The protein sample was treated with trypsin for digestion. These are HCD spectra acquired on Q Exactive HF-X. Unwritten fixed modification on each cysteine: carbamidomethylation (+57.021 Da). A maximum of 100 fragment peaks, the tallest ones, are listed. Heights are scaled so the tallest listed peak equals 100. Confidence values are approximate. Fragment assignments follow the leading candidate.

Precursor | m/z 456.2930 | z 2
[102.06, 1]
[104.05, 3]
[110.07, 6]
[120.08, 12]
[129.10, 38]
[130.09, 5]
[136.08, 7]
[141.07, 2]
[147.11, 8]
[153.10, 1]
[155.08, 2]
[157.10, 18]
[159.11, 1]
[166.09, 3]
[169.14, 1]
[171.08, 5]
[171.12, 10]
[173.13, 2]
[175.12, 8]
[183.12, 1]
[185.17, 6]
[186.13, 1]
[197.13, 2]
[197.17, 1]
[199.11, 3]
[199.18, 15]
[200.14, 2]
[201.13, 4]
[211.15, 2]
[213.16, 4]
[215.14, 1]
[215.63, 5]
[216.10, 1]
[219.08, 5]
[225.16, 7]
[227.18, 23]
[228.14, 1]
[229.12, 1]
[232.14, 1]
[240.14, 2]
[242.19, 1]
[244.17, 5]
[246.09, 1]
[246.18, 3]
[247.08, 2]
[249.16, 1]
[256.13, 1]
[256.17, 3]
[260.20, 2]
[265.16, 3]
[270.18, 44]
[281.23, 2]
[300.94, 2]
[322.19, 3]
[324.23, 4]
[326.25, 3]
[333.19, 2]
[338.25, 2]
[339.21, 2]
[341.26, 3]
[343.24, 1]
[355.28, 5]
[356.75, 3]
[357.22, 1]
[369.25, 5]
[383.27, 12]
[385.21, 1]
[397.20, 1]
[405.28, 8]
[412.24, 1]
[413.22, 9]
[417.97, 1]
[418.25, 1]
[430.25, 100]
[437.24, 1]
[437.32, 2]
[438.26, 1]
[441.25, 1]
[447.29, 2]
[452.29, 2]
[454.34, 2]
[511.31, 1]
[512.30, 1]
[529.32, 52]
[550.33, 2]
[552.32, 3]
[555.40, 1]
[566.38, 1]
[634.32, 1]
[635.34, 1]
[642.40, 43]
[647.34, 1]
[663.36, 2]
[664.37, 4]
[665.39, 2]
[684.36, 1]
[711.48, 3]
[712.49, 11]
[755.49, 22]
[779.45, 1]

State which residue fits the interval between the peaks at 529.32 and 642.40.
With a residue mass of 113.08, leucine or isoleucine (L/I) matches the gap of 113.08.

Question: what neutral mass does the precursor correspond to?
Taking the proton mass 1.00728 off the m/z and then multiplying by 2 gives 910.571 Da.

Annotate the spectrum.
  175.12 y1+
  333.19 y3+
  430.25 y4+
  215.63 y4++
  529.32 y5+
  265.16 y5++
  642.40 y6+
  755.49 y7+
  157.10 b2+
  270.18 b3+
  383.27 b4+
  412.24 y4-H2O+
  413.22 y4-NH3+
  511.31 y5-H2O+
  129.10 a2+
  242.19 a3+
  355.28 a4+
  447.29 parent-H2O++
  155.08 int. PG
  169.14 int. VP-CO
  185.17 int. VL-CO
  197.13 int. VP
  199.18 int. LL-CO
  213.16 int. VL
  227.18 int. LL
  256.13 int. PGT
  326.25 int. VLL

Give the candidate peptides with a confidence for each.
GVLLVPGTR (confidence 0.99)